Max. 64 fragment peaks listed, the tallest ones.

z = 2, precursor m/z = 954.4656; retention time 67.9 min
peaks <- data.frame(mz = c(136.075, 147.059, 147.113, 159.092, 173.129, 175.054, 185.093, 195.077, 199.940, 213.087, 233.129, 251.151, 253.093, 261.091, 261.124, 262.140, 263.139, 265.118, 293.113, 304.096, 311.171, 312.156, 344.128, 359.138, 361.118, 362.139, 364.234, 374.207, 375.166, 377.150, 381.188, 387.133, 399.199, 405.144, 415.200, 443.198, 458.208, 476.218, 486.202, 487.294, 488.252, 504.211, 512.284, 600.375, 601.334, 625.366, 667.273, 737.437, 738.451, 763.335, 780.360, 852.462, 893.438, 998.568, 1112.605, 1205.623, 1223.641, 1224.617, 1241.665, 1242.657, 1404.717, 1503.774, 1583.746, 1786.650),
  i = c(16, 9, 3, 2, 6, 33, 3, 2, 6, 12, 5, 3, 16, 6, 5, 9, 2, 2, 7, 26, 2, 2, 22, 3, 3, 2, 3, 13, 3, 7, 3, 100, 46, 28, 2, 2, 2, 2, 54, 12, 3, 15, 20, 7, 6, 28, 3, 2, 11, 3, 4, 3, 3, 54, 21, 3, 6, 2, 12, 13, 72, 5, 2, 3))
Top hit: [Carbamyl]-METVYENPYILIHDK 85%
Theoretical neutral mass: 1906.9135 Da | Precursor error: +1.6 ppm | Intensity explained: 83% | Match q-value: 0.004 | From protein: Chaperonin GroEL (groL, A0A0B7GQ81) | Order not shown by the fragments: P8-Y9
Ion assignments: imm. Y = 136.075, a1 = 147.059, y1 = 147.113, b1 = 175.054, PY-CO internal = 233.129, IH internal = 251.151, HD internal = 253.093, PY internal = 261.124, y2 = 262.140, VY internal = 263.139, YE-CO internal = 265.118, YE internal = 293.113, b2 = 304.096, LIH internal = 364.234, PYI internal = 374.207, NPY internal = 375.166, a3 = 377.150, y3-H2O = 381.188, b3-H2O = 387.133, y3 = 399.199, b3 = 405.144, a4 = 476.218, b4-H2O = 486.202, PYIL internal = 487.294, NPYI internal = 488.252, b4 = 504.211, y4 = 512.284, PYILI internal = 600.375, y5 = 625.366, b5 = 667.273, PYILIH internal = 737.437, y6 = 738.451, y8 = 998.568, y9 = 1112.605, y10-H2O = 1223.641, y10-NH3 = 1224.617, y11 = 1404.717, y12 = 1503.774

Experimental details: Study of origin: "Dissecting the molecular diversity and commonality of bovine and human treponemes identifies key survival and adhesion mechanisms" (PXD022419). Recorded for this sample: organism: Treponema phagedenis; material: cell pellet. Protease for the digest: trypsin. Instrument for these spectra: Q Exactive.